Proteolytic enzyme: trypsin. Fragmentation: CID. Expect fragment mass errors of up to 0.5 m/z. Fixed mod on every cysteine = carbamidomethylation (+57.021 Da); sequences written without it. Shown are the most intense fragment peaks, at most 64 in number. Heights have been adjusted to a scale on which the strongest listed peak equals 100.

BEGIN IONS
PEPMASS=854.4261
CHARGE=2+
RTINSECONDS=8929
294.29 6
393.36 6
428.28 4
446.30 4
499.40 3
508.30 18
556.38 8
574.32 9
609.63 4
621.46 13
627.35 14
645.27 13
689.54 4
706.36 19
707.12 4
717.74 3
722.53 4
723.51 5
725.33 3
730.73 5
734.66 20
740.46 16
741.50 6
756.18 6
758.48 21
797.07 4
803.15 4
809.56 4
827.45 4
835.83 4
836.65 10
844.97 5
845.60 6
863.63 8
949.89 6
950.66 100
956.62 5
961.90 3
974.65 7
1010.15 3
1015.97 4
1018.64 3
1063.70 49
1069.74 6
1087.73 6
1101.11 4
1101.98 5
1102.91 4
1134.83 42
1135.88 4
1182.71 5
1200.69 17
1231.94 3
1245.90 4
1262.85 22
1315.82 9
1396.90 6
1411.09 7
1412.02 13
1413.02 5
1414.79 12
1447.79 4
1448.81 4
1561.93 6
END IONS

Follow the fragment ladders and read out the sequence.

The precursor sits at m/z 854.4261 with charge 2+, so the neutral mass is 1706.838 Da.

Start at 19.018 (water plus a proton) and follow the y series from the C-terminus:
y2 294.29: +275.27 = a mass that would fit C(+57.02) + D, or F + K/Q, or K/Q + M(+15.99)
y3 393.36: +99.07 = V
y4 508.30: +114.94 = D
y5 621.46: +113.16 = L/I
y6 734.66: +113.20 = L/I
y7 863.63: +128.97 = E
y8 950.66: +87.03 = S
y9 1063.70: +113.04 = L/I
y10 1134.83: +71.13 = A
y11 1262.85: +128.02 = K/Q
y? 1448.81: +185.96 = a mass that would fit W, or A + D, or E + G, or S + V
Final y -> MH+: 259.03 = a mass that would fit C(+57.02) + V, or K/Q + M

With a proton (1.007) as the starting point, the b ladder from the N-terminus reads:
b? 446.30: +445.29 = an open gap
b? 574.32: +128.02 = K/Q
b? 645.27: +70.95 = A
b? 758.48: +113.21 = L/I
b? 974.65: +216.17 = a mass that would fit D + T, or E + S
b? 1087.73: +113.08 = L/I
b? 1200.69: +112.96 = L/I
b? 1315.82: +115.13 = D
b? 1414.79: +98.97 = V
b? 1561.93: +147.14 = F
MH+ minus water minus the last b ion: 127.90 = K/Q

Partial sequence: {259.03}{185.96}(K/Q)ALSELLDVF(K/Q). L stands for leucine or isoleucine, which have the same mass.

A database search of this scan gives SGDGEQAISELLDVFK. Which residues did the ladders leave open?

259.03 = SGD (calculated 259.080)
185.96 = GE (calculated 186.064)
The peptide's calculated mass is 1706.836 Da.

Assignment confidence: secure, 99%
Fragment ions: 294.29 (y2+); 393.36 (y3+); 428.28 (b5-H2O+); 446.30 (b5+); 508.30 (y4+); 556.38 (b6-H2O+); 574.32 (b6+); 621.46 (y5+); 627.35 (b7-H2O+); 645.27 (b7+); 734.66 (y6+); 740.46 (b8-H2O+); 758.48 (b8+); 827.45 (b9-H2O+); 863.63 (y7+); 950.66 (y8+); 956.62 (b10-H2O+); 974.65 (b10+); 1063.70 (y9+); 1069.74 (b11-H2O+); 1087.73 (b11+); 1134.83 (y10+); 1135.88 (y10+ isotope); 1182.71 (b12-H2O+); 1200.69 (b12+); 1245.90 (y11-NH3+); 1262.85 (y11+); 1315.82 (b13+); 1396.90 (b14-H2O+); 1414.79 (b14+); 1448.81 (y13+); 1561.93 (b15+)